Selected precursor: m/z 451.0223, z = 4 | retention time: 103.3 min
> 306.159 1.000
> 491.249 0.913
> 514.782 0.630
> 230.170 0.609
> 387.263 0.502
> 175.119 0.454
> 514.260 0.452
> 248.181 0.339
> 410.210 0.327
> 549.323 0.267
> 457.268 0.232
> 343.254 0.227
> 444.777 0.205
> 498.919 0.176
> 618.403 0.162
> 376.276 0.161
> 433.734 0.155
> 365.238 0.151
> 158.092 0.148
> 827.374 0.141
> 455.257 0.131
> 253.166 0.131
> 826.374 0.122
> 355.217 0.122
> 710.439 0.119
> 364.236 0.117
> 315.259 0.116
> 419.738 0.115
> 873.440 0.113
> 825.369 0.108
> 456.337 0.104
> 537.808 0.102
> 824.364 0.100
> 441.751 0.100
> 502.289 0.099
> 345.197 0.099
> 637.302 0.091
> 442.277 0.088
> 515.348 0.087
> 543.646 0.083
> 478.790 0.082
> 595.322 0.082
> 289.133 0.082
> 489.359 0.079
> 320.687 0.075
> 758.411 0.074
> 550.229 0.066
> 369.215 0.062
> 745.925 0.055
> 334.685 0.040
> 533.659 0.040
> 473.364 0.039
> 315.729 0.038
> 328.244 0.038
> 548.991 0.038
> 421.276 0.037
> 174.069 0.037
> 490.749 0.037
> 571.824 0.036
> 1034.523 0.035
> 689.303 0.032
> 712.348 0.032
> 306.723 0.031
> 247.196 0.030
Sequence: [TMT6plex]-LLRDADDLQK[TMT6plex]R
Estimated probability: 99%
Modified residues: a TMT 6/10/11-plex tag on the N-terminus and a TMT 6/10/11-plex tag on K10 | Molecular formula: C72[13C]8H139N21[15N]2O23 | Cleavages seen: 8 of 10
Explained peaks: y1 at 175.119, y4++ at 387.263, y5++ at 444.777, y6++ at 502.289, y7++ at 537.808, y8++ at 595.322, b1 at 343.254, b2 at 456.337, b3++ at 306.723, b4++ at 364.236, b6++ at 457.268, b7++ at 514.782, y1-NH3 at 158.092, y2-NH3 at 515.348, b4-NH3 at 710.439, a1 at 315.259, tag ion at 230.170

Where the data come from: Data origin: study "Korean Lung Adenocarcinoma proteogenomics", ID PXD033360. The biological source of the sample is Homo sapiens. Sample details: material: lung tissue; clinical group: never-smoker lung adenocarcinoma without EGFR or ALK alteration; extract: tryptic peptides, high-pH reversed-phase fraction, global proteome; fraction: 6. The protease here was trypsin. Fragmentation: HCD; instrument: Q Exactive.